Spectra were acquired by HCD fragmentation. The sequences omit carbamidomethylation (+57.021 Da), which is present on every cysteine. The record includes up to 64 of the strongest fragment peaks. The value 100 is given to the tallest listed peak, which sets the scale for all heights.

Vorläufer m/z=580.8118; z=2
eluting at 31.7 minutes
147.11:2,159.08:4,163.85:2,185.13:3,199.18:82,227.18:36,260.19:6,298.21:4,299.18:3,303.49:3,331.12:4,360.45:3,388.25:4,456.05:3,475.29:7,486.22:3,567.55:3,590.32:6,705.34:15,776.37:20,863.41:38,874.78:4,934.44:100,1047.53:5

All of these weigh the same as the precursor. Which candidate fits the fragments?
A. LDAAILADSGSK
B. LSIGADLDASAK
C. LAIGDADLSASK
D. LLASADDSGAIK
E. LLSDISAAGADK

D, that is, LLASADDSGAIK. Count of matched b and y ions: 2 for A, 2 for B, 5 for C, 12 for D and 4 for E.

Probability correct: 99%
Fragment annotation: y10 934.44, a2 199.18, y9 863.41, b2 227.18, y8 776.37, y7 705.34, y5 475.29, y6 590.32, y2 260.19, y11 1047.53, y4 388.25, int(AS) 159.08, b3 298.21, int(DSGA) 331.12, int(LA) 185.13, y1 147.11